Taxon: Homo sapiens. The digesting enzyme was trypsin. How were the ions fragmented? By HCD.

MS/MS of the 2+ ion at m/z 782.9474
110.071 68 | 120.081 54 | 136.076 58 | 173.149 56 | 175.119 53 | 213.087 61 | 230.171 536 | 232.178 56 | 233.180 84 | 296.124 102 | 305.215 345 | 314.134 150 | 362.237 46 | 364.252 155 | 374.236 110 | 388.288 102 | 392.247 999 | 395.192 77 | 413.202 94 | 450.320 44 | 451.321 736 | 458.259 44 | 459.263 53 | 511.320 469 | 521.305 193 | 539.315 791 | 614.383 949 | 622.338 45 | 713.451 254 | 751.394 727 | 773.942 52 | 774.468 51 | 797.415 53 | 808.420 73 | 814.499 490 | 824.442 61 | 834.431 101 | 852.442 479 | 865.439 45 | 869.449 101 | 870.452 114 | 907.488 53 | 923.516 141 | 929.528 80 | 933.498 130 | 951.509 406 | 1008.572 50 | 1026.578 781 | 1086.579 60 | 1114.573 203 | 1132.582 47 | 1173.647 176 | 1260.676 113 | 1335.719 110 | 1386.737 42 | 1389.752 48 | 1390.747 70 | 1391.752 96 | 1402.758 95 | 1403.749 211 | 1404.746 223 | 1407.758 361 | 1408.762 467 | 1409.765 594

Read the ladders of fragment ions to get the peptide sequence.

The 2+ precursor ion, m/z 782.9474, has neutral mass 1563.880 Da.

y ions in order from the C-terminus, measured from water plus a proton (19.018):
y1 451.321: +432.303 = K(+304.21)
y2 614.383: +163.062 = Y
y3 713.451: +99.068 = V
y4 814.499: +101.048 = T
y5 929.528: +115.029 = D
y6 1026.578: +97.050 = P
y7 1173.647: +147.069 = F
Gap from the last y ion to MH+: 391.24 = S with the terminal +304.21

In the b series, reading runs from the N-terminus and begins at a proton (1.007):
b1 392.247: +391.240 = S with the terminal +304.21
b2 539.315: +147.068 = F
b4 751.394: +212.079 = a gap that fits D + P (order open)
b5 852.442: +101.048 = T
b6 951.509: +99.067 = V
b7 1114.573: +163.064 = Y
Last b ion to whole peptide (MH+, less water): 432.30 = K(+304.21)

The peptide assignment is (tmtpro)-SFPDTVYK(tmtpro), for which the calculated mass is 1563.879 Da.

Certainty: high
Peak assignments: 451.321 -> y1 | 614.383 -> y2 | 713.451 -> y3 | 814.499 -> y4 | 929.528 -> y5 | 1026.578 -> y6 | 1173.647 -> y7 | 392.247 -> b1 | 539.315 -> b2 | 751.394 -> b4 | 852.442 -> b5 | 951.509 -> b6 | 1114.573 -> b7 | 1008.572 -> y6-H2O | 521.305 -> b2-H2O | 834.431 -> b5-H2O | 933.498 -> b6-H2O | 364.252 -> a1 | 511.320 -> a2 | 824.442 -> a5 | 923.516 -> a6 | 1086.579 -> a7 | 773.942 -> p-H2O++ | 213.087 -> internal-PD | 296.124 -> internal-PDT-H2O | 314.134 -> internal-PDT | 413.202 -> internal-PDTV | 120.081 -> imm F | 136.076 -> imm Y | 305.215 -> tag ion